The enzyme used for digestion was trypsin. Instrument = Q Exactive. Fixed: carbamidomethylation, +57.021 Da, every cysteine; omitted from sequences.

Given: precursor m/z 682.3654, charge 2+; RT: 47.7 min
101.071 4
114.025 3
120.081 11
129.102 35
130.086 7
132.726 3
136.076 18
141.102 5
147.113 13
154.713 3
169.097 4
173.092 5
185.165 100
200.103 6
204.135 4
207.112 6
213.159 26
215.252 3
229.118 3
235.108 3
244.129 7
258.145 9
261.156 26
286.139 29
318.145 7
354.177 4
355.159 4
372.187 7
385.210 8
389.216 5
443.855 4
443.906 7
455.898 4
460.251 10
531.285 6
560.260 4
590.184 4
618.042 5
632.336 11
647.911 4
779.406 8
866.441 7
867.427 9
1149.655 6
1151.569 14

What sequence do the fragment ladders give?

Neutral precursor mass: 1362.716 Da, from m/z 682.3654 at charge 2+.

y fragments, read from the C-terminus, starting with one water and one proton (19.018):
y1 147.113: +128.095 = K
y2 261.156: +114.043 = N
y3 389.216: +128.060 = Q
y4 460.251: +71.035 = A
y5 531.285: +71.034 = A
y6 632.336: +101.051 = T
y7 779.406: +147.070 = F
y8 866.441: +87.035 = S
y(n) 1151.569: +285.128 = a mass that would fit E + R, or V + W
Difference between MH+ and the last y ion: 212.15 = a mass that would fit L/I + V

b series from the N-terminal end, starting value H+ (1.007):
b2 213.159: +212.152 = a mass that would fit L/I + V
b4 385.210: +172.051 = a mass that would fit D + G

Between the cleavages of b 385.210 and y 866.441, by the precursor mass: 113.08 = L/I

The steps fix <212.152><172.051>LSFTAAQNK, where a mass stands for residues that they leave open. L = Leu or Ile.

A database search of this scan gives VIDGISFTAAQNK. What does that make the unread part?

VI weighs 212.152, for the gap of 212.152.
DG weighs 172.048, for the gap of 172.051.
The whole peptide comes to 1362.714 Da, against 1362.716 measured.

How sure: very high, 99%
Interpreted peaks:
- 147.113: y1
- 261.156: y2
- 389.216: y3
- 460.251: y4
- 531.285: y5
- 632.336: y6
- 779.406: y7
- 866.441: y8
- 1151.569: y11
- 213.159: b2
- 385.210: b4
- 129.102: y1-H2O
- 130.086: y1-NH3
- 244.129: y2-NH3
- 372.187: y3-NH3
- 185.165: a2
- 173.092: internal TA
- 200.103: internal AQ
- 207.112: internal SF-CO
- 229.118: internal ID
- 235.108: internal SF
- 258.145: internal GIS
- 286.139: internal IDG
- 101.071: immonium Q
- 120.081: immonium F